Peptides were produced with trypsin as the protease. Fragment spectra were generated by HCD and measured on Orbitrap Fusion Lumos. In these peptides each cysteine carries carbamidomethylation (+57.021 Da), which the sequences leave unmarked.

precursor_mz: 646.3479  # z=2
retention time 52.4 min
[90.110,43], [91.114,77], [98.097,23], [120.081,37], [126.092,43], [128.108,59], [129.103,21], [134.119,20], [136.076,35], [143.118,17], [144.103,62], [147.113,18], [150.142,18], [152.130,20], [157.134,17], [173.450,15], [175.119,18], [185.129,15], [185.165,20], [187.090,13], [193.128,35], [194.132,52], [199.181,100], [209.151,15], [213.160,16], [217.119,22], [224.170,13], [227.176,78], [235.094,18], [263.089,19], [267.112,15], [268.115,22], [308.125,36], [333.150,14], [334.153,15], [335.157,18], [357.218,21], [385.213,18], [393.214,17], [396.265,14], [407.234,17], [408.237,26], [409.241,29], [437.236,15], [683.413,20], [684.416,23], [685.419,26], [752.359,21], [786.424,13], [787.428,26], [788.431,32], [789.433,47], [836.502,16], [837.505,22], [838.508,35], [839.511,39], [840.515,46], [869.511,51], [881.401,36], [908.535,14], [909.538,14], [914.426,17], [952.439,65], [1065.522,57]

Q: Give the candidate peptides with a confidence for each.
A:
  ILLAEDDFVTR (99%)

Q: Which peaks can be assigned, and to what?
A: immonium F 120.081; y1 175.119; a2 199.181; b2 227.176; y6 752.359; y7 881.401; y8 952.439; y9 1065.522